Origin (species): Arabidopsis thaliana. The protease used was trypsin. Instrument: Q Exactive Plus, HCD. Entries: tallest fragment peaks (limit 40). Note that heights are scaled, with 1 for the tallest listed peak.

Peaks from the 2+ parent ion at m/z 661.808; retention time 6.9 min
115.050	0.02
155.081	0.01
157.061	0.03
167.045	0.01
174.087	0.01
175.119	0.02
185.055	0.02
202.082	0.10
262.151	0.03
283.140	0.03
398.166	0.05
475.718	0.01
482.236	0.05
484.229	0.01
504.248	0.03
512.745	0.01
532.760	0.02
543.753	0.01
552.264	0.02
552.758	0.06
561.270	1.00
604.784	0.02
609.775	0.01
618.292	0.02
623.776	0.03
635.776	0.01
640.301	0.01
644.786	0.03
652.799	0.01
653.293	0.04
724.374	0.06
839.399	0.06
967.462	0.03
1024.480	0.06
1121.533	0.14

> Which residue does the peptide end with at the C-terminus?
Arginine, symbol R.

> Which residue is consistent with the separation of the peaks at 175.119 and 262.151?
The gap comes to 87.032. The residue that fits is serine (S), residue mass 87.032.

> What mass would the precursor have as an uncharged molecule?
1321.601 Da [(m/z − 1.00728) × 2].

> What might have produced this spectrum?
SNPGQDK[GG]GYSR (very strong)

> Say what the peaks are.
int. PG (155.081), a2+ (174.087), y1+ (175.119), b2-NH3+ (185.055), b2+ (202.082), y2+ (262.151), int. PGQ (283.140), int. PGQD (398.166), y7-NH3++ (475.718), y4+ (482.236), y7++ (484.229), y8++ (512.745), y9-H2O++ (552.264), y9-NH3++ (552.758), y9++ (561.270), y10-NH3++ (609.775), y10++ (618.292), int. PGQDK[GG] (640.301), prec-H2O++ (652.799), prec-NH3++ (653.293), y5+ (724.374), y6+ (839.399), y7+ (967.462), y8+ (1024.480), y9+ (1121.533)

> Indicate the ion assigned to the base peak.
You are looking at y9++ at m/z 561.270, which corresponds to the last 9 residues (PGQDKGYSR), charge 2+.